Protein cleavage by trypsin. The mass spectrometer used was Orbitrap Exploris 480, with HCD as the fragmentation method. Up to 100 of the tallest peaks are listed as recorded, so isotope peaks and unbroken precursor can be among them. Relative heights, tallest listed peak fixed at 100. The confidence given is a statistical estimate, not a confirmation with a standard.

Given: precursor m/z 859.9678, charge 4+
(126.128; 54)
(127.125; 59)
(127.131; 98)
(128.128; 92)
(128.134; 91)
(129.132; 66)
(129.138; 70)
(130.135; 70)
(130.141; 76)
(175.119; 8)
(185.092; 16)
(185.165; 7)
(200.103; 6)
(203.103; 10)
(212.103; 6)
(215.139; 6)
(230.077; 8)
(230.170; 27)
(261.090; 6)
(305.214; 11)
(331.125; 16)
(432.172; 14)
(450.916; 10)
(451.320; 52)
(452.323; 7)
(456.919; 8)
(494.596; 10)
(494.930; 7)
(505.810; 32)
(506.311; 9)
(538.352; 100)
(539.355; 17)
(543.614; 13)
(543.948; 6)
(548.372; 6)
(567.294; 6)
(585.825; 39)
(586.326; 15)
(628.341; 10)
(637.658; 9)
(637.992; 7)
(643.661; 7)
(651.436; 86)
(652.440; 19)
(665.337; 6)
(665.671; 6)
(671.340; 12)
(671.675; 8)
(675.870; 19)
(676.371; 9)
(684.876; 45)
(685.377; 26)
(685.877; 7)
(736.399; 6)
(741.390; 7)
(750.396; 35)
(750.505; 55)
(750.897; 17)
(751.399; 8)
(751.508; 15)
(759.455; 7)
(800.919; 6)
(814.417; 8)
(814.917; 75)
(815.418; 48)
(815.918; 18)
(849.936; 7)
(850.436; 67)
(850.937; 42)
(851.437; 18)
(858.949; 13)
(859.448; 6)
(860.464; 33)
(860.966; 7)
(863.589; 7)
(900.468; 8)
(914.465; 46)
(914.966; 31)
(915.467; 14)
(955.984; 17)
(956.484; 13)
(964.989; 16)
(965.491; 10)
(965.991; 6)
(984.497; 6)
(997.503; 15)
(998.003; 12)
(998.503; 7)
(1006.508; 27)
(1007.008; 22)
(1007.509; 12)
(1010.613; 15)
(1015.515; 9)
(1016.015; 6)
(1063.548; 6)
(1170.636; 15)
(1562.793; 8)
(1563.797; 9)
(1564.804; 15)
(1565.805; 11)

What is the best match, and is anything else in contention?
(tmtpro)-SK(tmtpro)ADC(cam)PTMEAQTTLTTNDIVISK(tmtpro)
ID confidence: 0.99
Runners-up: none

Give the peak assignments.
451.320: y1 +K(tmtpro)
538.352: y2 +S
651.436: y3 +I
750.505: y4 +V
863.589: y5 +I
1010.613: b4
505.810: b4^2
1170.636: b5 +C(cam)
585.825: b5^2
684.876: b7^2 +PT
750.396: b8^2 +M
814.917: b9^2 +E
850.436: b10^2 +A
914.465: b11^2 +Q
964.989: b12^2 +T
1015.515: b13^2 +T
675.870: b7-H2O^2
741.390: b8-H2O^2
955.984: b12-H2O^2
1006.508: b13-H2O^2
185.092: internal-TT-H2O
200.103: internal-AQ
203.103: internal-TT
215.139: internal-TL
230.077: internal-ND
261.090: internal-ME
331.125: internal-TND
432.172: internal-TTND
305.214: whole tag
126.128: reporter ion
127.125: reporter ion
127.131: reporter ion
128.128: reporter ion
128.134: reporter ion
129.132: reporter ion
129.138: reporter ion
130.135: reporter ion
130.141: reporter ion
452.323: y1 M+1
506.311: b4^2 M+1
539.355: y2 M+1
586.326: b5^2 M+1
652.440: y3 M+1
676.371: b7-H2O^2 M+1
685.377: b7^2 M+1
685.877: b7^2 M+2
750.897: b8^2 M+1
751.399: b8^2 M+2
751.508: y4 M+1
815.418: b9^2 M+1
815.918: b9^2 M+2
850.937: b10^2 M+1
851.437: b10^2 M+2
914.966: b11^2 M+1
915.467: b11^2 M+2
956.484: b12-H2O^2 M+1
965.491: b12^2 M+1
965.991: b12^2 M+2
1007.008: b13-H2O^2 M+1
1007.509: b13-H2O^2 M+2
1016.015: b13^2 M+1

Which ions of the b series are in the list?
b4, b5, b7, b8, b9, b10, b11, b12 and b13.

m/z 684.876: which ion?
The identity of the m/z 684.876 peak is b7^2: the first 7 residues (SKADCPT), charge 2+.

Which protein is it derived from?
Protein Red (IK, Q13123), residues 259 to 281.

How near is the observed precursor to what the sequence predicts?
Expected m/z 859.9675; deviation +0.3 ppm.